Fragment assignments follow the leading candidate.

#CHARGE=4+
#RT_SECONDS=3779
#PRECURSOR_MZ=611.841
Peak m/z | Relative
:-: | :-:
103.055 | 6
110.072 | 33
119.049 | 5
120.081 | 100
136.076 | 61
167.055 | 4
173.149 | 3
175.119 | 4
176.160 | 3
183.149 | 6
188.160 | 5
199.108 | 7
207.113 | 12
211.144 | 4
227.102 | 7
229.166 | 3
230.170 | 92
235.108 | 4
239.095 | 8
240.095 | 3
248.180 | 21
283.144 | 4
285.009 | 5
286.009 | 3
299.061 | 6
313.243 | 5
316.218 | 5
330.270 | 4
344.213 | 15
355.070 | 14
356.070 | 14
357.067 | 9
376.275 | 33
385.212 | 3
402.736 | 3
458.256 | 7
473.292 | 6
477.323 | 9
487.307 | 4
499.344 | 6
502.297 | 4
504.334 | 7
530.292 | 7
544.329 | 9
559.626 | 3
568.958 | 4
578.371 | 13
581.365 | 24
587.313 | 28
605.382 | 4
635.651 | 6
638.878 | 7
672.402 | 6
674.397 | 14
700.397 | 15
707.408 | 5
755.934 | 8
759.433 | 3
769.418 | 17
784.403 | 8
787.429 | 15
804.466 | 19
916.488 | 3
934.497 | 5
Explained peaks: immonium F at 120.081 | immonium Y at 136.076 | int(PE-CO) at 199.108 | int(SF-CO) at 207.113 | int(PE) at 227.102 | whole tag at 230.170 | int(SF) at 235.108 | a1+ at 316.218 | b1+ at 344.213 | y1+ at 376.275 | y5++ at 402.736 | int(DK(tmt)) at 473.292 | y2+ at 477.323 | a2+ at 502.297 | b2+ at 530.292 | int(ADK(tmt)) at 544.329 | y3+ at 578.371 | y6++ at 581.365 | b3+ at 587.313 | y7++ at 638.878 | a4+ at 672.402 | y8++ at 674.397 | b4+ at 700.397 | y4+ at 707.408 | y9++ at 755.934 | a5+ at 759.433 | b5-H2O+ at 769.418 | b5+ at 787.429 | y5+ at 804.466 | b6-H2O+ at 916.488 | b6+ at 934.497
Top hit: (tmt)-NWGLSFYADK(tmt)PETTK(tmt)
How sure: firm
Modified residues: a TMT 6/10/11-plex tag on the N-terminus, a TMT 6/10/11-plex tag on K10 and a TMT 6/10/11-plex tag on K15 | Calculated monoisotopic mass: 2443.3356 Da | Share of listed intensity explained: 72% | Bond coverage: 14 of 14 | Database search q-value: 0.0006 | Measured neutral mass: 2443.335 Da

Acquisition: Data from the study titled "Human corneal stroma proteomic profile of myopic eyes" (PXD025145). The sample material stems from Homo sapiens. Conditions of this sample: run type: fraction series; material: corneal stroma tissue (surgical lenticule); clinical group: myopia; tmt channels: low myopia (3 pools) and high myopia (3 pools); fraction: fraction 14. The protease here was trypsin. Data were collected with HCD fragmentation on Q Exactive.